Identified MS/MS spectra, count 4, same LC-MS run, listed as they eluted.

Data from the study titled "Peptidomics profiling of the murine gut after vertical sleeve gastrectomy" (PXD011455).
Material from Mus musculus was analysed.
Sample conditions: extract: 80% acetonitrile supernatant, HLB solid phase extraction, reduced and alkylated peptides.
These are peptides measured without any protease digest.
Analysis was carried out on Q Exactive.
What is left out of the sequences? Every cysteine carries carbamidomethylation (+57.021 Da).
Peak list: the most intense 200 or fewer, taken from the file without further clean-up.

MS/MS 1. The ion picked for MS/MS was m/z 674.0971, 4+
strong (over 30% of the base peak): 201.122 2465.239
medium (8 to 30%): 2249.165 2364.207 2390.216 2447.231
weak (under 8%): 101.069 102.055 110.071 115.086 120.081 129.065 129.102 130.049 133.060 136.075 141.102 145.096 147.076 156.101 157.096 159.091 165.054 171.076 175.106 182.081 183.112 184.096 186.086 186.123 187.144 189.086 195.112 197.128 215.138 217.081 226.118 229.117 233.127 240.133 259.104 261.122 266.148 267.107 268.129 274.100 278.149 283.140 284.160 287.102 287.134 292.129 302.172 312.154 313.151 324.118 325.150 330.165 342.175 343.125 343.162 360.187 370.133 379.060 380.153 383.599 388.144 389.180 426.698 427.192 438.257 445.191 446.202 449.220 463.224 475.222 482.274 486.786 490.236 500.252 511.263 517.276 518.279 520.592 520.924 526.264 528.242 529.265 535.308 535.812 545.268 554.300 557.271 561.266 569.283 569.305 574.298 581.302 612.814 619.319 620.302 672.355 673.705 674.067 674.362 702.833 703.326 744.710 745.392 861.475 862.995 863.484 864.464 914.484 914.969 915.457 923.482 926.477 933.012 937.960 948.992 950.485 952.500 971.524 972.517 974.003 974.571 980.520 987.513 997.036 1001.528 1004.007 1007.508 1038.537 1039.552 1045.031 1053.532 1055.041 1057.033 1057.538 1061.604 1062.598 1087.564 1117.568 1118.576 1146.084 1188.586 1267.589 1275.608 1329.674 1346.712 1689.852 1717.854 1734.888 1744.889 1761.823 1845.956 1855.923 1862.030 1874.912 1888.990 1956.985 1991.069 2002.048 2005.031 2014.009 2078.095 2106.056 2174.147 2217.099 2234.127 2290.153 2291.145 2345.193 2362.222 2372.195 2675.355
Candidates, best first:
1. DITDGNSEHLKREHSLIKPYQGVG (very likely)
Peak identities:
mz,ion
101.069,Q immonium
102.055,E immonium
110.071,H immonium
136.075,Y immonium
157.096,y2-H2O
175.106,y2
186.086,QG internal
187.144,IT-CO internal
189.086,TD-CO internal
197.128,IT-H2O internal
201.122,a2
215.138,IT internal
217.081,TD internal
229.117,b2
233.127,PY-CO internal
259.104,GNS internal
261.122,PY internal
267.107,EH internal
274.100,TDG internal
292.129,YQ internal
302.172,a3
312.154,b3-H2O
330.165,b3
342.175,y4-H2O
343.162,y4-NH3
360.187,y4
388.144,TDGN internal
389.180,PYQ internal
445.191,b4
446.202,PYQG internal
517.276,KPYQ internal
518.279,KPYQ internal isotope
545.268,PYQGV internal
620.302,y6
861.475,y8
862.995,y15^2+
974.571,y9
1087.564,y19-H2O^2+
1862.030,y16
1991.069,y17
2078.095,y18
2174.147,y19-H2O
2249.165,y20
2364.207,y21
2447.231,y22-H2O
2465.239,y22

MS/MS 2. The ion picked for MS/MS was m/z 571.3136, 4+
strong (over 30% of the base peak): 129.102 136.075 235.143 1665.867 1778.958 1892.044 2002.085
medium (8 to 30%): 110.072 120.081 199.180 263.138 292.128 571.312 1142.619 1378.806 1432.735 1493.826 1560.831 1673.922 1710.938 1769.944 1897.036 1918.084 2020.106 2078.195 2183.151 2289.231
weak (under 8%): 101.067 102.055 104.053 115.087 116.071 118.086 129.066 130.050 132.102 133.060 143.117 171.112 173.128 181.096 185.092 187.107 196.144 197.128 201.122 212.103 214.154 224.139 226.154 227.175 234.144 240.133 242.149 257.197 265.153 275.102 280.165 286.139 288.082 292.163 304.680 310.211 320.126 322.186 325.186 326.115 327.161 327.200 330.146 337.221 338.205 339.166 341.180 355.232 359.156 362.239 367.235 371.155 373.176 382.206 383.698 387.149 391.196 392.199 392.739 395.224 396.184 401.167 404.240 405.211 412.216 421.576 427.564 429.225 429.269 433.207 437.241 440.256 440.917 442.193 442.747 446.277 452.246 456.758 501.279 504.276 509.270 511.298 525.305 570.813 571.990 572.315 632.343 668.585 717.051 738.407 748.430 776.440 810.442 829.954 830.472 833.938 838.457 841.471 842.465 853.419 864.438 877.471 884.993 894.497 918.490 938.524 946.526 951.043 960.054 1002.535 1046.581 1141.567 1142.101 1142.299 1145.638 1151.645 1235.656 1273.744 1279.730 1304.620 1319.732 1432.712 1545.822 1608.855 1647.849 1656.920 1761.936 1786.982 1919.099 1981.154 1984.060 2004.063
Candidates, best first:
1. VYQLIGDDVKVERIEYKKS (near certain)
Peak identities:
mz,ion
102.055,E immonium
136.075,Y immonium
143.117,IG-CO internal
171.112,IG internal
199.180,LI-CO internal
214.154,QL-CO internal
227.175,LI internal
234.144,y2
235.143,a2
242.149,QL internal
257.197,KK internal
263.138,b2
286.139,IGD internal
288.082,GDD internal
292.128,YQ internal
292.163,YK internal
355.232,QLI internal
362.239,y3
387.149,GDDV internal
391.196,b3
392.199,b3 isotope
401.167,IGDD internal
405.211,YQL internal
504.276,b4
525.305,y4
571.312,precursor^4+
738.407,y12-H2O^2+
946.526,y16^2+
1151.645,y9
1279.730,y10
1378.806,y11
1493.826,y12
1608.855,y13
1647.849,y14-H2O
1665.867,y14
1761.936,y15-NH3
1778.958,y15
1892.044,y16
2002.085,y17-H2O
2020.106,y17
2183.151,y18

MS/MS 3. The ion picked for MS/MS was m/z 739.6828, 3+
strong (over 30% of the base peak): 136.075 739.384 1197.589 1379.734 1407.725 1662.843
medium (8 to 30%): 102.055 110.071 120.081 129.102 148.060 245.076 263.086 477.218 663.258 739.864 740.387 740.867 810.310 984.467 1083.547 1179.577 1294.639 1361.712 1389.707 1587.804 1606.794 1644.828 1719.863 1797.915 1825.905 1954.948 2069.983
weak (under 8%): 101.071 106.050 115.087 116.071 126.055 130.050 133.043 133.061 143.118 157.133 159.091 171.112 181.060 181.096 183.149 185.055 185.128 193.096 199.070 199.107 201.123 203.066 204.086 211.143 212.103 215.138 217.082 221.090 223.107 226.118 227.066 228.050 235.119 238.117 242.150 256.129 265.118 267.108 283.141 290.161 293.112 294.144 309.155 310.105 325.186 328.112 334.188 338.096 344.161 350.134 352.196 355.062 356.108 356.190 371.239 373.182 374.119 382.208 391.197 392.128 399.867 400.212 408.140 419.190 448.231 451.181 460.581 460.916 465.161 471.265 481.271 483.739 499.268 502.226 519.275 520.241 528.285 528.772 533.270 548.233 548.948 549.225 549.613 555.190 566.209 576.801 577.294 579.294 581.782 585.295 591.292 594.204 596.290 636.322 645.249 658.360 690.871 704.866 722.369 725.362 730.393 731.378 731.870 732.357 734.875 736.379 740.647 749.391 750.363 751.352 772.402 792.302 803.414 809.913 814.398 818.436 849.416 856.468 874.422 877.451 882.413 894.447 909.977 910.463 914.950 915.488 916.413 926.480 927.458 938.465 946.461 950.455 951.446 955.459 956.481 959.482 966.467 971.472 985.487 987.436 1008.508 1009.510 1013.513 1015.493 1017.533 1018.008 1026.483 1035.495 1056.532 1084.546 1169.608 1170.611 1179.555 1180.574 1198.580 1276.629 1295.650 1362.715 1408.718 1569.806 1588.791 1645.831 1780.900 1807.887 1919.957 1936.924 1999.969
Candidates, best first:
1. HTLFHNPHVNPLPTGYEDE (near certain)
Peak identities:
mz,ion
102.055,E immonium
110.071,H immonium
120.081,F immonium
130.050,y1-H2O
136.075,Y immonium
148.060,y1
171.112,PT-CO internal
181.096,PT-H2O internal
183.149,PL-CO internal
193.096,GY-CO internal
199.107,PT internal
211.143,PL internal
212.103,NP internal
215.138,TL internal
221.090,GY internal
235.119,PH internal
238.117,PTG-H2O internal
245.076,y2-H2O
256.129,PTG internal
263.086,y2
265.118,YE-CO internal
293.112,YE internal
325.186,NPL internal
334.188,b3-H2O
350.134,GYE internal
352.196,b3
374.119,y3-H2O
392.128,y3
408.140,YED internal
419.190,PTGY internal
448.231,NPHV internal
451.181,TGYE internal
465.161,GYED internal
483.739,b8-H2O^2+
499.268,b4
533.270,b9-H2O^2+
548.233,PTGYE internal
555.190,y4
594.204,y5-H2O
636.322,b5
658.360,PHVNPL internal
663.258,PTGYED internal
722.369,a6
732.357,b6-H2O
750.363,b6
792.302,y7-H2O
803.414,b14^2+
810.310,y7
956.481,a8
966.467,b8-H2O
984.467,b8
1026.483,b18-H2O^2+
1035.495,b18^2+
1083.547,b9
1084.546,b9 isotope
1179.577,b10-H2O
1180.574,b10-H2O isotope
1197.589,b10
1276.629,b11-H2O
1294.639,b11
1295.650,b11 isotope
1379.734,a12
1389.707,b12-H2O
1407.725,b12
1408.718,b12 isotope
1587.804,b14-H2O
1644.828,b15-H2O
1645.831,b15-H2O isotope
1662.843,b15
1797.915,a16
1807.887,b16-H2O
1825.905,b16
1936.924,b17-H2O
1954.948,b17
2069.983,b18

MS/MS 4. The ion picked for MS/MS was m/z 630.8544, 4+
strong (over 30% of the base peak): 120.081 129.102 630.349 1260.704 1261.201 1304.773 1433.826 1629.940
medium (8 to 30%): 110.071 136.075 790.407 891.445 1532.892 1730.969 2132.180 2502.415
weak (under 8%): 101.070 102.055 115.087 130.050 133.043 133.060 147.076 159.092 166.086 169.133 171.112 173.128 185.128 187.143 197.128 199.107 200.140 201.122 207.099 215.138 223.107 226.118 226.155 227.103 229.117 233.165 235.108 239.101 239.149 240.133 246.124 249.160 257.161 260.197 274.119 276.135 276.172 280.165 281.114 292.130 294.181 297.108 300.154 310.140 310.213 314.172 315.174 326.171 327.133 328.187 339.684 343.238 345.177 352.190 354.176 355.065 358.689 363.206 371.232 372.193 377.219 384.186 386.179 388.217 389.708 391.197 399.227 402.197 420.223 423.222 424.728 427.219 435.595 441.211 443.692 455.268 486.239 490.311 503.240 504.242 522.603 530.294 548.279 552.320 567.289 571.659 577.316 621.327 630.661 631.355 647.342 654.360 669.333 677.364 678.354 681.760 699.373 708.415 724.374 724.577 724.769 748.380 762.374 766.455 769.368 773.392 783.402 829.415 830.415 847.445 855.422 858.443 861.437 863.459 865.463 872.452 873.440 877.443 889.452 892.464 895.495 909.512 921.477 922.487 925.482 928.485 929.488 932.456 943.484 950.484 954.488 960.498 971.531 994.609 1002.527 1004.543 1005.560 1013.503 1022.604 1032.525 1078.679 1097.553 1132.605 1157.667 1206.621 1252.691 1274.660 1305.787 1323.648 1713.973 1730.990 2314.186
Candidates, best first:
1. (+42.01)-AFKDTGKTPVEPEVAIHRIRIT (very likely)
Peak identities:
mz,ion
102.055,y1-H2O
110.071,H immonium
120.081,F immonium
169.133,PV-CO internal
171.112,VA internal
185.128,AI internal
197.128,PV internal
199.107,TP internal
201.122,VE-CO internal
215.138,y2-H2O
227.103,EP internal
229.117,VE internal
276.172,FK internal
300.154,EVA internal
326.171,PVE internal
345.177,KDT internal
371.232,y3-H2O
372.193,b3-NH3
388.217,TGKT internal
391.197,FKD internal
402.197,KDTG internal
423.222,PVEP internal
427.219,TPVE internal
435.595,y11^3+
486.239,b4-H2O
490.311,y8^2+
504.242,b4
708.415,y12-H2O^2+
762.374,b14-H2O^2+
773.392,b7-NH3
790.407,b7
863.459,b16^2+
873.440,b8-H2O
891.445,b8
1078.679,y9
1260.704,precursor^2+
1261.201,precursor^2+ isotope
1304.773,y11
1305.787,y11 isotope
1433.826,y12
1532.892,y13
1629.940,y14
1713.973,y15-NH3
1730.990,y15
2132.180,b19